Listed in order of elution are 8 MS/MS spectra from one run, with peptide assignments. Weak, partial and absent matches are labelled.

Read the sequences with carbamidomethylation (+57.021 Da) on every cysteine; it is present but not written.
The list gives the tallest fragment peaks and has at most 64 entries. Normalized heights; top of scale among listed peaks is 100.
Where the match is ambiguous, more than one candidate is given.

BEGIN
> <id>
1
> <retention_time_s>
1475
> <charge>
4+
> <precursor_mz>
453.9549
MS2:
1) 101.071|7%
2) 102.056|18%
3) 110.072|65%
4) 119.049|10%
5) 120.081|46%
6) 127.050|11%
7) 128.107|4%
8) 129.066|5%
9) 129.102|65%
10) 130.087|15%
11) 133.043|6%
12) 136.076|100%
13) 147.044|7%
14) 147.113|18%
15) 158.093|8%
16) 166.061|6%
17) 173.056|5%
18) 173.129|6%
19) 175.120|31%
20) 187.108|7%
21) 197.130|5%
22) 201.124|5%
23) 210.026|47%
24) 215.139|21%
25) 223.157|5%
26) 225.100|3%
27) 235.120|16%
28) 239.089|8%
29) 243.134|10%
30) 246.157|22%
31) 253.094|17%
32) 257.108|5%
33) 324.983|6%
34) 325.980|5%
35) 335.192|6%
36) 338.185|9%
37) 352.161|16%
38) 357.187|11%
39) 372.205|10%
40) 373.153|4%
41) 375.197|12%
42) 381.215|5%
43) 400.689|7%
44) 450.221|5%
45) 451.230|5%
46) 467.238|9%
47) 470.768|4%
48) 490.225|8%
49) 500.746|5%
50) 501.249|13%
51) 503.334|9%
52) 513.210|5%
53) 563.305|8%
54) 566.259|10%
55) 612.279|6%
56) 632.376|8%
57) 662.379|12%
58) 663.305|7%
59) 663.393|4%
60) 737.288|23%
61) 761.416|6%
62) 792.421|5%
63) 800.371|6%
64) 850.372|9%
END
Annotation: imm E (102.056) | imm H (110.072) | imm C(cam) (133.043) | imm Y (136.076) | y1-NH3 (158.093) | y1 (175.120) | y2 (246.157) | b4²⁺ (257.108) | int(HLS) (338.185) | int(HDV) (352.161) | y3-H2O (357.187) | y3 (375.197) | int(HDVV) (451.230) | y4 (490.225) | b4 (513.210) | b5 (612.279) | int(PHDVVN[Deamidated]) (663.305) | y6 (737.288) | y7 (850.372)
Plausible peptides:
#1 YPHDVVN[Deamidated]HLSCDEAR [98%]
Neutral mass: 1811.790 Da

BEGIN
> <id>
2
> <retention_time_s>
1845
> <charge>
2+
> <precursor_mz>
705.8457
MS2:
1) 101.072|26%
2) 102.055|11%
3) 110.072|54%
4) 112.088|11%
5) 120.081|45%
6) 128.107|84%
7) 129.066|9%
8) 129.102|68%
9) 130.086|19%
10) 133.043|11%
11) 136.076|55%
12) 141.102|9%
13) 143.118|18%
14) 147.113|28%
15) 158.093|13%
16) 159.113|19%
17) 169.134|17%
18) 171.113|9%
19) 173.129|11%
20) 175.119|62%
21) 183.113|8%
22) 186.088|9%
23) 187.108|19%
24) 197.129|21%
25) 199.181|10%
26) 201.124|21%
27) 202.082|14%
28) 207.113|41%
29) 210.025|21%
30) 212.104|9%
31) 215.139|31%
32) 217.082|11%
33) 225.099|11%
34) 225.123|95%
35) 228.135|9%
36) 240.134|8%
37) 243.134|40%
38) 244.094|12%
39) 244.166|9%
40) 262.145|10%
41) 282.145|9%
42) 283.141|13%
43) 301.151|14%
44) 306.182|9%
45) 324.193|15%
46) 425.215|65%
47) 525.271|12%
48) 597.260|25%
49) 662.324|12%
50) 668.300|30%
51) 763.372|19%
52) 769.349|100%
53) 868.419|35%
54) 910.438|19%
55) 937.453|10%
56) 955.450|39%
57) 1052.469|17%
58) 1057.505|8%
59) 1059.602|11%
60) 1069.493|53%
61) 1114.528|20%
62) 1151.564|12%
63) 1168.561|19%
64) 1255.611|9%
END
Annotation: int(AG-CO) (101.072) | imm R-NH3 (112.088) | a1 (128.107) | int(AG) (129.066) | imm Y (136.076) | y1-NH3 (158.093) | int(SV-CO) (159.113) | int(VT-CO) (173.129) | y1 (175.119) | int(VT-H2O) (183.113) | int(SV) (187.108) | int(VT) (201.124) | int(NS) (202.082) | a2 (215.139) | b2-H2O (225.123) | b2 (243.134) | int(AGD) (244.094) | int(SVN-H2O) (283.141) | int(SVN) (301.151) | b3-H2O (324.193) | y3 (425.215) | b5-H2O (525.271) | y5 (597.260) | y6 (668.300) | y7 (769.349) | y8 (868.419) | y9 (955.450) | y10-NH3 (1052.469) | y10 (1069.493) | y11 (1168.561)
Plausible peptides:
#1 [Acetyl]-LSVNSVTAGDYSR [99%]
Neutral mass: 1409.677 Da

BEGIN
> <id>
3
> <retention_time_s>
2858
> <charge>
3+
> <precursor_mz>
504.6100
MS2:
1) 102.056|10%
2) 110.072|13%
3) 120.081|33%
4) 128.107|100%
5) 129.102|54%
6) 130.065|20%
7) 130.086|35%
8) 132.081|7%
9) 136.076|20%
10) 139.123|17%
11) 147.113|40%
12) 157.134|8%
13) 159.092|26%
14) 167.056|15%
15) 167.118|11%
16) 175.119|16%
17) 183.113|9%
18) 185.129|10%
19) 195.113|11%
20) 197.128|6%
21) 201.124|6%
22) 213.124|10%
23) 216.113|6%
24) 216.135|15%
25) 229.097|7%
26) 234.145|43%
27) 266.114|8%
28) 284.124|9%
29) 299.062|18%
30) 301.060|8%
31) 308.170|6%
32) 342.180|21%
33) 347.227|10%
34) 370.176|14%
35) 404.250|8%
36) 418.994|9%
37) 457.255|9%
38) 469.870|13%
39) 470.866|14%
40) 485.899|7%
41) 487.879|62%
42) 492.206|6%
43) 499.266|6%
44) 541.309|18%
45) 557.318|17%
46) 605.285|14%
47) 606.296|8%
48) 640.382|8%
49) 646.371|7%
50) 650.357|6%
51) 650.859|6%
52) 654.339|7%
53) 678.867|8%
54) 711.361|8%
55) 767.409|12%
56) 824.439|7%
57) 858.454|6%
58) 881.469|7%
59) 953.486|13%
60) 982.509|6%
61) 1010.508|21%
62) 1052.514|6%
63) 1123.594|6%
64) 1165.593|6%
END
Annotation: imm E (102.056) | a1 (128.107) | y1-H2O (129.102) | y1-NH3 (130.086) | y1 (147.113) | imm W (159.092) | a2 (185.129) | b2-H2O (195.113) | b2 (213.124) | y2-H2O (216.135) | y2 (234.145) | y3 (347.227) | y9-NH3²⁺ (499.266) | y10²⁺ (557.318) | y6 (646.371) | y11²⁺ (650.357) | y11²⁺ isotope (650.859) | y12²⁺ (678.867) | y8 (858.454) | b10 (1165.593)
Plausible peptides:
#1 [Acetyl]-LGWVRPDLGELSK [99%]
Neutral mass: 1510.808 Da

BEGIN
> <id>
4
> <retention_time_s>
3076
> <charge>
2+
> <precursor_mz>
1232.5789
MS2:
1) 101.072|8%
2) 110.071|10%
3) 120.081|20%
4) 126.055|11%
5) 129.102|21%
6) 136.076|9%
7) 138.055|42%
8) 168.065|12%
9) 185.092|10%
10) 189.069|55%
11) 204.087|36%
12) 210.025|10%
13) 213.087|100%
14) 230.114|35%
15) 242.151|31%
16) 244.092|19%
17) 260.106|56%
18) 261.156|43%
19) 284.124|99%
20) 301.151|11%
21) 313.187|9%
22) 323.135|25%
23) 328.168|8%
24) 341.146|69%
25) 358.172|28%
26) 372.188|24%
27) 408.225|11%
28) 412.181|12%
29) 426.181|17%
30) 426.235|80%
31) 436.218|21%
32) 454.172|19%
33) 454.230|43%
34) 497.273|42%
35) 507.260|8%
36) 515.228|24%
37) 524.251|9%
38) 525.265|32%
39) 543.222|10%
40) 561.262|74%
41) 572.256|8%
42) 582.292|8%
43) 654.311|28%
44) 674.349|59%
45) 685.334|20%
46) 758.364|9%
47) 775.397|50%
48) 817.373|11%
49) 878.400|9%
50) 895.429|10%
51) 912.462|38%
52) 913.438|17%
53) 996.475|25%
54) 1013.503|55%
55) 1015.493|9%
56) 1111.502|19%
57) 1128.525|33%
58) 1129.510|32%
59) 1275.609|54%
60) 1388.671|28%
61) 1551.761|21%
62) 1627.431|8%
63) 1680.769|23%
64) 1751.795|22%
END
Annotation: imm H (110.071) | imm F (120.081) | y1-H2O (129.102) | imm Y (136.076) | int(PD-CO) (185.092) | b2 (189.069) | int(PD) (213.087) | int(AGL) (242.151) | int(NE) (244.092) | b3 (260.106) | y2 (261.156) | int(APD) (284.124) | int(AGLA) (313.187) | int(GAPD) (341.146) | y3-H2O (372.188) | b5-H2O (454.172) | int(PDAGL) (454.230) | a6 (515.228) | int(PDAGLA) (525.265) | b6 (543.222) | y5 (561.262) | y6 (674.349) | y7-NH3 (758.364) | y7 (775.397) | y8-NH3 (895.429) | y8 (912.462) | y9-NH3 (996.475) | y9 (1013.503) | y10-NH3 (1111.502) | y10 (1128.525) | y11 (1275.609) | y12 (1388.671) | y13 (1551.761) | y14 (1680.769) | y15 (1751.795)
Plausible peptides:
#1 MGAPDAGLAEYLFDTHTLGNENK [99%]
Neutral mass: 2463.143 Da

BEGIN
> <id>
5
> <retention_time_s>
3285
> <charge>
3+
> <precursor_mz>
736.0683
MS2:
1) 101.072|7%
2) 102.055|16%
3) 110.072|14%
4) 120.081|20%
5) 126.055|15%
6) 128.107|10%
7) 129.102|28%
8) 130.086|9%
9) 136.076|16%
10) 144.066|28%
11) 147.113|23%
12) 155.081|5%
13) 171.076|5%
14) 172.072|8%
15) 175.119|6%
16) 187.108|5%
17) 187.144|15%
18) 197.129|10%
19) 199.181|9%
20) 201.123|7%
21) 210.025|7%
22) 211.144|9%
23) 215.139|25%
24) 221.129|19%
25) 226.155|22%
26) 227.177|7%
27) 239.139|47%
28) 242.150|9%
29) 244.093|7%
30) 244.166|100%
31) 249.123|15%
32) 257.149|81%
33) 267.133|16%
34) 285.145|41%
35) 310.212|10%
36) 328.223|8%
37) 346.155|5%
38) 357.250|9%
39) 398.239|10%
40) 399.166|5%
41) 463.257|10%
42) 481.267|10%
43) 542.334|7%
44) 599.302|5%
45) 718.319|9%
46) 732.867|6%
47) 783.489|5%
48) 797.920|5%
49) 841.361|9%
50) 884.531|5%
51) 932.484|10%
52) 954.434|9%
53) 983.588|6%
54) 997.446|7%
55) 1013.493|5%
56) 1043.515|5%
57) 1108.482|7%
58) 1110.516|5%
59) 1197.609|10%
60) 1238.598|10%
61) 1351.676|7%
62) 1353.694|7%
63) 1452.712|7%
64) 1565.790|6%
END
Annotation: imm Q (101.072) | imm E (102.055) | imm H (110.072) | imm F (120.081) | y1-H2O (129.102) | y1-NH3 (130.086) | a1 (144.066) | y1 (147.113) | int(LT-CO) (187.144) | int(LT-H2O) (197.129) | int(IL-CO) (199.181) | int(IP) (211.144) | int(LT) (215.139) | y2-H2O (226.155) | int(IL) (227.177) | int(LQ) (242.150) | int(QD) (244.093) | y2 (244.166) | a2 (257.149) | b2-H2O (267.133) | b2 (285.145) | int(ILT-H2O) (310.212) | int(ILT) (328.223) | y3 (357.250) | int(LQGV) (398.239) | b4-H2O (481.267) | y11²⁺ (599.302) | y14-NH3²⁺ (732.867) | y15²⁺ (797.920) | y9 (932.484) | y10-NH3 (1043.515) | y11 (1197.609) | y13 (1353.694)
Plausible peptides:
#1 [Acetyl]-EILTLLQGVHQGAGFQDIPK [90%]
Neutral mass: 2205.183 Da

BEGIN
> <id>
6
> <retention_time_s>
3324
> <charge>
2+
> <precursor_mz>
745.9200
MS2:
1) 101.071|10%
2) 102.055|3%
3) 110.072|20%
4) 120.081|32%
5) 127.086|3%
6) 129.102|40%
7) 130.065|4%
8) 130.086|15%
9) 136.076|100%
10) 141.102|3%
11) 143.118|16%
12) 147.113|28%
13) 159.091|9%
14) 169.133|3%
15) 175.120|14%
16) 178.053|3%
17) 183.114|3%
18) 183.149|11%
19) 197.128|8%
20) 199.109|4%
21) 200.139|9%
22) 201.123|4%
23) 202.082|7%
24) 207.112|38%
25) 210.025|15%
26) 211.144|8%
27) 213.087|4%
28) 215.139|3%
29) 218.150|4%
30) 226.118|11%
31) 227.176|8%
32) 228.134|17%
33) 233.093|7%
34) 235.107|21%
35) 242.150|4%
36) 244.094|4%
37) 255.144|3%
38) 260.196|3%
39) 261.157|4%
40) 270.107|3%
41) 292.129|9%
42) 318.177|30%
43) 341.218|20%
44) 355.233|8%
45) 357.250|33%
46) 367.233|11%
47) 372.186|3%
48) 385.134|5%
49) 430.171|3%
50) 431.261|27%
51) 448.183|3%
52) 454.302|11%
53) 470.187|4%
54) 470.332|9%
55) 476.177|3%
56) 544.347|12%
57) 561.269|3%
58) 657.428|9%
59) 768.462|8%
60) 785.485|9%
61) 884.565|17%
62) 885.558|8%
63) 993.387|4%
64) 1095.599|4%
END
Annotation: imm Q (101.071) | y1-H2O (129.102) | y1-NH3 (130.086) | imm Y (136.076) | y1 (147.113) | int(NI-CO) (200.139) | int(SN) (202.082) | a2 (207.112) | int(LL) (227.176) | int(NI) (228.134) | b2 (235.107) | int(QL) (242.150) | y2 (261.157) | b3 (292.129) | y3 (318.177) | int(IVQ) (341.218) | int(QLL) (355.233) | int(GSNI) (372.186) | y4 (431.261) | int(IVQL) (454.302) | b5-NH3 (476.177) | y5 (544.347) | y6 (657.428) | y7-NH3 (768.462) | y7 (785.485)
Plausible peptides:
#1 YAGSNIVQLLIGNK selected as M+1 [60%]
#2 YAGSN[Deamidated]IVQLLIGNK [30%]
A deamidated peptide is hard to tell from a heavier isotope of the unmodified one.
Neutral mass: 1489.825 Da (M+1 peak)

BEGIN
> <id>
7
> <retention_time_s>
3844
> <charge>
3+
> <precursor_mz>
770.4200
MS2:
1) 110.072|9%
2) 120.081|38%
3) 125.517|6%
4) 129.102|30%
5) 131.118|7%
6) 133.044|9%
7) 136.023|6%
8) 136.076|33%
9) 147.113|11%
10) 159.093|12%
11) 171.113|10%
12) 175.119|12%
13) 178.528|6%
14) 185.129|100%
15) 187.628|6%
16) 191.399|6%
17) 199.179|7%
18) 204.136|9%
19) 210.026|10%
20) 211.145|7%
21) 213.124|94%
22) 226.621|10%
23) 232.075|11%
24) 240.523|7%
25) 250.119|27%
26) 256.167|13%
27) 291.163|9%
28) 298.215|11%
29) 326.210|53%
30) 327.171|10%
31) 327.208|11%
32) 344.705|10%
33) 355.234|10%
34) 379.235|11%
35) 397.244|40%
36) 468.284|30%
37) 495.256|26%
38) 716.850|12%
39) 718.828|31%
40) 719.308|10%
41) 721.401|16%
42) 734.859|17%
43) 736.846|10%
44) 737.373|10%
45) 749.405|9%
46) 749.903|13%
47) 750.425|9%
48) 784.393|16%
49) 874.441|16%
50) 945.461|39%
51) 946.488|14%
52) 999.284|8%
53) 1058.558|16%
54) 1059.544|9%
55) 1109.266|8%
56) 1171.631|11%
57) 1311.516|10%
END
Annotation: imm H (110.072) | imm F (120.081) | y1-H2O (129.102) | imm C(cam) (133.044) | y1 (147.113) | int(IG) (171.113) | a2 (185.129) | b2 (213.124) | int(CA) (232.075) | int(IAA) (256.167) | y3 (291.163) | a3 (298.215) | b3 (326.210) | b4-H2O (379.235) | b4 (397.244) | b5 (468.284) | y5 (495.256) | y7 (737.373) | y15²⁺ (749.405) | y15²⁺ isotope (749.903) | y8 (874.441) | y9 (945.461) | y10 (1058.558) | y11 (1171.631)
Plausible peptides:
#1 [Acetyl]-GLIAAICAGPTALLAHEIGFGSK [90%]
Neutral mass: 2308.238 Da

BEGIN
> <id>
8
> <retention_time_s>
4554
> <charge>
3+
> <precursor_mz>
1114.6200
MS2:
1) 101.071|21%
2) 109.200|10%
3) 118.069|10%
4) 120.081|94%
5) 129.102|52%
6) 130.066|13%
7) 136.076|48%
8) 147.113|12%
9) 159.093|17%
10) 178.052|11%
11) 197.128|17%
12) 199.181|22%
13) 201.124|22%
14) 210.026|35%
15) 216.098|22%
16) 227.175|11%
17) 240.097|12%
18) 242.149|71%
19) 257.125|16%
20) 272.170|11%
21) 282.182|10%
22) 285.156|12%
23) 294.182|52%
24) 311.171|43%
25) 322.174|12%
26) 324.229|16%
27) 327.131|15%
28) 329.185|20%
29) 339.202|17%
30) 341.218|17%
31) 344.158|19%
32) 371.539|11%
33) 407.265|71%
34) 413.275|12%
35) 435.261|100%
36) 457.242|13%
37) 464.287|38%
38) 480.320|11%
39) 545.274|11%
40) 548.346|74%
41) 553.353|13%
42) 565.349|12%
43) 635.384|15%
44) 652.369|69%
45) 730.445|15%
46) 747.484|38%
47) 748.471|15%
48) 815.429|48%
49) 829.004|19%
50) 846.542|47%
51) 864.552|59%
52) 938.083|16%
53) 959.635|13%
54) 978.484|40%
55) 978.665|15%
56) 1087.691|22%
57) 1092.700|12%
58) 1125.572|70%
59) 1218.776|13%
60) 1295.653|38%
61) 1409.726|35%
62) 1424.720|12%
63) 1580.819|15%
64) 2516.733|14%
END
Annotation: a1 (101.071) | imm F (120.081) | y1-H2O (129.102) | imm Y (136.076) | y1 (147.113) | int(II-CO) (199.181) | int(IS) (201.124) | int(SQ) (216.098) | int(II) (227.175) | int(LQ) (242.149) | int(GIN) (285.156) | y2 (294.182) | b3-NH3 (322.174) | int(PII) (324.229) | int(YY) (327.131) | b3 (339.202) | int(VLQ) (341.218) | y3 (407.265) | int(ISIV) (413.275) | b4-NH3 (435.261) | int(QLSQ) (457.242) | y4 (464.287) | b5-NH3 (548.346) | b6-NH3 (635.384) | y6 (652.369) | b7-H2O (747.484) | b7-NH3 (748.471) | y7 (815.429) | b8-H2O (846.542) | b8 (864.552) | b9-H2O (959.635) | y8 (978.484) | b10-H2O (1087.691) | y9 (1125.572) | b11 (1218.776) | y11 (1295.653) | y12 (1409.726)
Plausible peptides:
#1 QPIIISIVLQLSQQ[Deamidated]LSGINAVFYYSTGIFK [35%]
#2 QPIIISIVLQLSQ[Deamidated]QLSGINAVFYYSTGIFK [25%]
#3 QPIIISIVLQLSQQLSGINAVFYYSTGIFK selected as M+1 [20%]
#4 QPIIISIVLQLSQQLSGIN[Deamidated]AVFYYSTGIFK [10%]
Neutral mass: 3340.838 Da

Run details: Source species: Homo sapiens. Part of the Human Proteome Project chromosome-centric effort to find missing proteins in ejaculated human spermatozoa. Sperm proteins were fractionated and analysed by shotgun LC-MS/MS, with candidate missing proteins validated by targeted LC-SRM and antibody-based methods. Digested with trypsin. The experiment used HCD for fragmentation.